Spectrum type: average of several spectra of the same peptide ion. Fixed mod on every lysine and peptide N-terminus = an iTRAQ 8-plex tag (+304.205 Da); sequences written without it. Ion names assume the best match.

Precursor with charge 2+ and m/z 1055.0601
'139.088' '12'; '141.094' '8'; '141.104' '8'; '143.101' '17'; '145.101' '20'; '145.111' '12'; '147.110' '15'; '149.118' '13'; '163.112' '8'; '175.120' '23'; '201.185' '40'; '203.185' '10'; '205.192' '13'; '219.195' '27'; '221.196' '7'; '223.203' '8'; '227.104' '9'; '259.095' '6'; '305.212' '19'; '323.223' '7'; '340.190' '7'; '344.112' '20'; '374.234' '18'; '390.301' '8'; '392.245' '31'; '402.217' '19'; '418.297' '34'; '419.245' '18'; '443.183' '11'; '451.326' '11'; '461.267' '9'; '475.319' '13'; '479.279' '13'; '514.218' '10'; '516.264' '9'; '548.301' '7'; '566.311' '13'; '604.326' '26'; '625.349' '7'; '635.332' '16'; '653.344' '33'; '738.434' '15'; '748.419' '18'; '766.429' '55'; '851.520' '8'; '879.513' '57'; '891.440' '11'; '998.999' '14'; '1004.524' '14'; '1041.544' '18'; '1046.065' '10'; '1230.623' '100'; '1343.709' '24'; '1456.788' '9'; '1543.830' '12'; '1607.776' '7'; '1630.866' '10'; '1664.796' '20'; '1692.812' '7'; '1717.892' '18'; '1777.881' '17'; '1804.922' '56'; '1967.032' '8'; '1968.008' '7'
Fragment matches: 175.120 [y1], 227.104 [internal-PE], 305.212 [cleaved tag], 340.190 [internal-LPE], 392.245 [b1], 402.217 [y3-NH3], 419.245 [y3], 461.267 [b2-H2O], 479.279 [b2], 516.264 [y4-NH3], 548.301 [b3-H2O], 566.311 [b3], 604.326 [y5], 625.349 [a4], 635.332 [b4-H2O], 653.344 [b4], 738.434 [a5], 748.419 [b5-H2O], 766.429 [b5], 851.520 [a6], 879.513 [b6], 891.440 [y8], 1004.524 [y9], 1046.065 [prec-H2O++], 1230.623 [y11], 1343.709 [y12], 1456.788 [y13], 1543.830 [y14], 1630.866 [y15], 1717.892 [y16]
Rank 1: SSSSLLPELSAEANPFR
Match probability: 0.99
PTMs: only the fixed ones
Intensity explained: 55%
Backbone bonds with an ion: 11 of 16
Residues whose order the peaks leave open: P7-E8, S10-E12, A13-N14, P15-F16

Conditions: Material from Escherichia coli was analysed. Frag. method: HCD.